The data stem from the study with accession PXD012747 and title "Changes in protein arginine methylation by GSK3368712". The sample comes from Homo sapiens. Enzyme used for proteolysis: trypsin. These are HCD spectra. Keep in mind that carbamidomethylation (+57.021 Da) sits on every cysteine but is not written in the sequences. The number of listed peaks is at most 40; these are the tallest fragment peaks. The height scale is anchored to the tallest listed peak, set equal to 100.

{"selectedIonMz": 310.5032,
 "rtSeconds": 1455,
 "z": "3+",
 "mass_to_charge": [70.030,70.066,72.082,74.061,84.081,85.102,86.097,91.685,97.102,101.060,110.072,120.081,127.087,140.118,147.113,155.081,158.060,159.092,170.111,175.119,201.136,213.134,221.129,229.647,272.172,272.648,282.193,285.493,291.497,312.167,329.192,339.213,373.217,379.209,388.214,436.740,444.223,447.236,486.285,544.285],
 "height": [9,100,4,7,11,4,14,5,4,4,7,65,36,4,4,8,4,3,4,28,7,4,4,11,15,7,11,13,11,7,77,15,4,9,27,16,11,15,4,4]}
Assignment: GPR[+28.0313]FDGPR
How sure: probable, 90%
Calculated mass: 928.4879 Da
Precursor mass error: -0.1 ppm
Bond coverage: 7 of 7
Organism: Homo sapiens
Observed mass: 928.488 Da
Residues whose order the peaks leave open: none
Marked peaks: y1 (175.119); y2 (272.172); y3 (329.192); y4 (444.223); y6^2 (388.214); y7^2 (436.740); y7^3 (291.497); b2 (155.081); b3 (339.213); b3^2 (170.111); b4 (486.285); y3-17 (312.167); y6-18^2 (379.209); a2 (127.087); internal-PR[+28.0313] (282.193); internal-R[+28.0313]FD (447.236); internal-PR[+28.0313]FD (544.285); immonium P (70.066); immonium F (120.081)